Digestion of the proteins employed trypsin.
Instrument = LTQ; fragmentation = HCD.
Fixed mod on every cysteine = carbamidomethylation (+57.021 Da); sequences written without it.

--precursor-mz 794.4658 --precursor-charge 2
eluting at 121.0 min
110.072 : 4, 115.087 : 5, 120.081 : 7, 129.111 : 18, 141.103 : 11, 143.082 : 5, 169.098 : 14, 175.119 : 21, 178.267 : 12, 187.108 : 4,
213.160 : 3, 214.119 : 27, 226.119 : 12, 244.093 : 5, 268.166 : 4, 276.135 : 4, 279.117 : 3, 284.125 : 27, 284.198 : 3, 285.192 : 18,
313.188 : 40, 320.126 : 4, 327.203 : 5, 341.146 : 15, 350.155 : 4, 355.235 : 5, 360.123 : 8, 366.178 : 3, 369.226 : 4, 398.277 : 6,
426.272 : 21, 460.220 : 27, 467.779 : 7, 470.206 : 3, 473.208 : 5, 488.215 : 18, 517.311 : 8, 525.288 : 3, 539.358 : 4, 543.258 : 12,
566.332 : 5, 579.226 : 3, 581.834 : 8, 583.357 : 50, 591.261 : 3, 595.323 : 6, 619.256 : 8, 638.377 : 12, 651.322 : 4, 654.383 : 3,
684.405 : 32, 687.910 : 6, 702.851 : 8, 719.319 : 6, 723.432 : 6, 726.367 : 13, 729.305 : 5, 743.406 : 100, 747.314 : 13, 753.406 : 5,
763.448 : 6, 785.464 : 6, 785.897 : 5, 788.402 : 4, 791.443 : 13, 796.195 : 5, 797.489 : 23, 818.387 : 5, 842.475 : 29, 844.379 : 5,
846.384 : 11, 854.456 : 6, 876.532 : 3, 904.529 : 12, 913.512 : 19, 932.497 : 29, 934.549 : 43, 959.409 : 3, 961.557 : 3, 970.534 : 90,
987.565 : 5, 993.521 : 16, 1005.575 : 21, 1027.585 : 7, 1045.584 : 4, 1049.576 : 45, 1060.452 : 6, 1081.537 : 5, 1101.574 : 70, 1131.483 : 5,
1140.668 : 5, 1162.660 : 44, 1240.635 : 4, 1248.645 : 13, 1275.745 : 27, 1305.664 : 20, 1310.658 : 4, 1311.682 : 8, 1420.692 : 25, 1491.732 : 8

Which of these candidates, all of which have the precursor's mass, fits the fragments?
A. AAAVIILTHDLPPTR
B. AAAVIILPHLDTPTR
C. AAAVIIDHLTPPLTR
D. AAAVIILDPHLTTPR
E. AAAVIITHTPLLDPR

Best fit: C
Matched b and y ions stand at 16 for A, 14 for B, 23 for C, 14 for D and 14 for E.

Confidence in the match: 99%
What each peak is:
175.119 → y1
583.357 → y5
684.405 → y6
797.489 → y7
934.549 → y8
467.779 → y8^2
1049.576 → y9
525.288 → y9^2
1162.660 → y10
581.834 → y10^2
1275.745 → y11
638.377 → y11^2
687.910 → y12^2
723.432 → y13^2
143.082 → b2
214.119 → b3
313.188 → b4
426.272 → b5
539.358 → b6
654.383 → b7
791.443 → b8
904.529 → b9
1005.575 → b10
566.332 → y5-17
987.565 → b10-18
115.087 → a2
285.192 → a4
398.277 → a5
763.448 → a8
876.532 → a9
785.464 → p-18^2
284.198 → int(AVI)
355.235 → int(AAVI)
366.178 → int(IDH)
110.072 → imm(H)